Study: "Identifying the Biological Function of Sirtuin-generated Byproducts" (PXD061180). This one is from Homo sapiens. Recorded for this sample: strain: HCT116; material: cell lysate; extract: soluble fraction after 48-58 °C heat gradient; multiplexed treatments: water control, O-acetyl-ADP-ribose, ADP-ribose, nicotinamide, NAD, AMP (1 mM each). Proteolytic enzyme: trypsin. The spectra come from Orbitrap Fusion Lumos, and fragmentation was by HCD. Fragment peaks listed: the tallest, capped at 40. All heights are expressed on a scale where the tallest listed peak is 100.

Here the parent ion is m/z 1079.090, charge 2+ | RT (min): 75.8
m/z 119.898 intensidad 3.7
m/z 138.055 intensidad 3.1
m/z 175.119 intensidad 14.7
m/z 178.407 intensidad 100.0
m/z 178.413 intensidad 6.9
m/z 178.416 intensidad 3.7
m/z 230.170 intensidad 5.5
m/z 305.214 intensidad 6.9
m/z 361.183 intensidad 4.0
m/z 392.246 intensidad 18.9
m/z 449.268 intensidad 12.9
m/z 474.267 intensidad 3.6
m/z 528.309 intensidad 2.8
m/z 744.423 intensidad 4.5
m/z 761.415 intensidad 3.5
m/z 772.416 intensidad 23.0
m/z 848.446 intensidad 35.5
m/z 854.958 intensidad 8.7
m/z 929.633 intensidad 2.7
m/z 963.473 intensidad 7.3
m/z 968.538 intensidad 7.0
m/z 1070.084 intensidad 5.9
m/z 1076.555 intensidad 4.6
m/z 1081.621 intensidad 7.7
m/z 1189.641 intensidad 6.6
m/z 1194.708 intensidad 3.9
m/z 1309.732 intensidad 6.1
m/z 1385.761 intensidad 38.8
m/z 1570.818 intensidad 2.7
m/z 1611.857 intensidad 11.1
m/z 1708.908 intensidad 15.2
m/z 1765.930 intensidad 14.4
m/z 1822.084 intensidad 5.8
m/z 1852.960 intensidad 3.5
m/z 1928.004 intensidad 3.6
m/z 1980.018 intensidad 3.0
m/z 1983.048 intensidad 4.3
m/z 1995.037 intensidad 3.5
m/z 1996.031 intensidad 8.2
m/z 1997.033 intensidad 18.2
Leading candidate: (tmtpro)-SGPPEPVLLDSSSILADR
Reliability: very strong, 99%
Modifications: a TMTpro tag on the N-terminus | Chemical formula: C88[13C]7H158N22[15N]2O32 | Theoretical neutral mass: 2156.1650 Da | Explained intensity: 62% | Backbone bonds with an ion: 13 of 17 | Taxon: Homo sapiens | Measured neutral mass: 2156.165 Da | Specificity: one end was not made by the enzyme
Assignments: 175.119 = y1 | 361.183 = y3 | 474.267 = y4 | 761.415 = y7 | 848.446 = y8 | 963.473 = y9 | 1076.555 = y10 | 1189.641 = y11 | 1385.761 = y13 | 1611.857 = y15 | 1708.908 = y16 | 854.958 = y16++ | 1765.930 = y17 | 392.246 = b1 | 449.268 = b2 | 772.416 = b5 | 968.538 = b7 | 1081.621 = b8 | 1194.708 = b9 | 1309.732 = b10 | 1570.818 = b13 | 1983.048 = b17 | 528.309 = b3-H2O | 744.423 = a5 | 1070.084 = precursor-H2O++ | 305.214 = intact tag